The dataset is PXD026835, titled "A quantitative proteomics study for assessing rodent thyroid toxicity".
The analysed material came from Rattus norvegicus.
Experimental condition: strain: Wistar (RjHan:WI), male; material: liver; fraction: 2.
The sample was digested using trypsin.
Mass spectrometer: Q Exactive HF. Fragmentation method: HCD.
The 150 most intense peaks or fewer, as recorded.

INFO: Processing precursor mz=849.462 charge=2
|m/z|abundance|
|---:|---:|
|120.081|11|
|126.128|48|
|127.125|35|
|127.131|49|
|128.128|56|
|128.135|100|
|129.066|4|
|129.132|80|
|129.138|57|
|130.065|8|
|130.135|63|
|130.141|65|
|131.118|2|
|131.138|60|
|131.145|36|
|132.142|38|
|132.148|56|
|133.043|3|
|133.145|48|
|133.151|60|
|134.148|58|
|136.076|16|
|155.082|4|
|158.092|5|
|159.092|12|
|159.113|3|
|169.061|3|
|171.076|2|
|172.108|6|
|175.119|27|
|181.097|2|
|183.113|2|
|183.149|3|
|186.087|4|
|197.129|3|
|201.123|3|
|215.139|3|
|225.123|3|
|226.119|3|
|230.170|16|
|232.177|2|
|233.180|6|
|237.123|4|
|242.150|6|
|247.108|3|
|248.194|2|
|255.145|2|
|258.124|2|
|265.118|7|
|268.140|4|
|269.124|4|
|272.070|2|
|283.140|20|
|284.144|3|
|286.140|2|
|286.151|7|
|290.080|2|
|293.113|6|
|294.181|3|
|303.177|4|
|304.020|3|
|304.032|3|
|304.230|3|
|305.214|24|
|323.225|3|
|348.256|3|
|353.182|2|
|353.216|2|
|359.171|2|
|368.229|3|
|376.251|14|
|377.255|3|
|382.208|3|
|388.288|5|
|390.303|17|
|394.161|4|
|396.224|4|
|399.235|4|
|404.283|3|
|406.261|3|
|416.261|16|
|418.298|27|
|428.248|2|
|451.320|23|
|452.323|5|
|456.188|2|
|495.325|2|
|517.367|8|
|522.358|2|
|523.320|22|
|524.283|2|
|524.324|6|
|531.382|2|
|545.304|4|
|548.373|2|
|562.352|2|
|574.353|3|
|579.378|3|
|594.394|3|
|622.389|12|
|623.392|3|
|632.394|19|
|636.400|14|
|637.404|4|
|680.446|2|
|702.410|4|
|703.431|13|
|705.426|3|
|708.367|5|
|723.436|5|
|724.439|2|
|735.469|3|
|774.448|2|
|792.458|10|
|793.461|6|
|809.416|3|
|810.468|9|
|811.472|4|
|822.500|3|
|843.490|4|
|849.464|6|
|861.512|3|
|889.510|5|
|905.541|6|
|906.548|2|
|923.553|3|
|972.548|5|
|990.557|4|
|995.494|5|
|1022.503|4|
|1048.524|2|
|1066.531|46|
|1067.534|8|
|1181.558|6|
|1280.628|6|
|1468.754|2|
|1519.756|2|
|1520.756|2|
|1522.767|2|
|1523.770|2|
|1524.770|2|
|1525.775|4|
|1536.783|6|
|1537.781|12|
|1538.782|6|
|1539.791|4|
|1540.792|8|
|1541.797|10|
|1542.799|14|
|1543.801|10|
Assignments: 175.12 y1, 303.18 y2, 416.26 y3, 545.30 y4, 708.37 y5, 809.42 y6, 995.49 y7, 1066.53 y8, 1181.56 y9, 1280.63 y10, 418.30 b1, 517.37 b2, 632.39 b3, 703.43 b4, 889.51 b5, 990.56 b6, 158.09 y1-NH3, 286.15 y2-NH3, 399.24 y3-NH3, 1048.52 y8-H2O, 972.55 b6-H2O, 390.30 a1, 861.51 a5, 849.46 precursor^2, 286.14 internal-VDA, 359.17 internal-AWT, 394.16 internal-TYE, 136.08 imm Y, 159.09 imm W, 305.21 tag ion, 126.13 reporter ion, 127.13 reporter ion, 127.13 reporter ion, 128.13 reporter ion, 128.14 reporter ion, 129.13 reporter ion, 129.14 reporter ion, 130.14 reporter ion, 130.14 reporter ion, 131.14 reporter ion, 131.15 reporter ion, 132.14 reporter ion, 132.15 reporter ion, 133.15 reporter ion, 133.15 reporter ion, 134.15 reporter ion, 1067.53 y8+i
Best hit: [+304.2071]-LVDAWTYELQR
Estimated confidence: confident
Formula: C72[13C]7H121N17[15N]2O22 | Share of listed intensity explained: 71% | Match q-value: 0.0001 | From protein: UDP-glucuronosyltransferase (rCG_56957, A6JCQ0) | Residues: 93-103 | Species: Rattus norvegicus | Precursor neutral mass: 1696.909 Da